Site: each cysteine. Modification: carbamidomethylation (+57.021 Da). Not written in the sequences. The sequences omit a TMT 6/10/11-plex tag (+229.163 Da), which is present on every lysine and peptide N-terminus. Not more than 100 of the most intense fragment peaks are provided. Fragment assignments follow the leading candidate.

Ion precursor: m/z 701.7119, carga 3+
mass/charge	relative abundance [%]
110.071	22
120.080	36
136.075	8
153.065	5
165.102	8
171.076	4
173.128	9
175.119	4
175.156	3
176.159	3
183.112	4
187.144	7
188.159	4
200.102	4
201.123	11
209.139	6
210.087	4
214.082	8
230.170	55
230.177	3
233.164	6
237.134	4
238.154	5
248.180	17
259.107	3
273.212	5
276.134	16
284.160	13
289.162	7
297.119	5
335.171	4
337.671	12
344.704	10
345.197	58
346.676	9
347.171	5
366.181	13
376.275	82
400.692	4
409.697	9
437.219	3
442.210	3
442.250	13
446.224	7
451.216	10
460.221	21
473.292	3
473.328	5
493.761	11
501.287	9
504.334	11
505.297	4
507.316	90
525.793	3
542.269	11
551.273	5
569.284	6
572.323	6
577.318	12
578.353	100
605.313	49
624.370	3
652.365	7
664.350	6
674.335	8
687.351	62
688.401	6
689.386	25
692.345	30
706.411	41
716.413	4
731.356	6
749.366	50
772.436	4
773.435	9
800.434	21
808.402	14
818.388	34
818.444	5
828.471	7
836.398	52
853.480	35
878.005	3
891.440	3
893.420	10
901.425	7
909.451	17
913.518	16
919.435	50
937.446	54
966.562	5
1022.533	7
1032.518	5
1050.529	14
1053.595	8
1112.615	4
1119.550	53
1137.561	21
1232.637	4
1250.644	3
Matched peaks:
376.275  y1
507.316  y2
578.353  y3
706.411  y4
853.480  y5
966.562  y6
1053.595  y7
345.197  b1
442.250  b2
605.313  b3
692.345  b4
749.366  b5
836.398  b6
937.446  b7
1050.529  b8
1137.561  b9
1250.644  b10
688.401  y4-H2O
689.386  y4-NH3
674.335  b4-H2O
731.356  b5-H2O
818.388  b6-H2O
919.435  b7-H2O
1032.518  b8-H2O
1119.550  b9-H2O
1232.637  b10-H2O
577.318  a3
664.350  a4
808.402  a6
909.451  a7
1022.533  a8
173.128  int IS-CO
183.112  int IS-H2O
200.102  int QA
201.123  int IS
276.134  int FQ
347.171  int FQA
120.080  Imm-F
136.075  Imm-Y
230.170  whole tag
Proposed sequence: DPYSGSTISLFQAMK (confident, 99%)
Mods: only the fixed ones | Molecular formula: C89[13C]8H153N19[15N]2O28S | Error: +0.7 ppm | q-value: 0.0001 | Observed mass: 2102.114 Da | Stretches of unproven order: none

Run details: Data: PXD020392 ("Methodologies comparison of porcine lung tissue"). Derived from Sus scrofa domesticus. Cleavage enzyme: trypsin. Acquired on Orbitrap Fusion Lumos with HCD.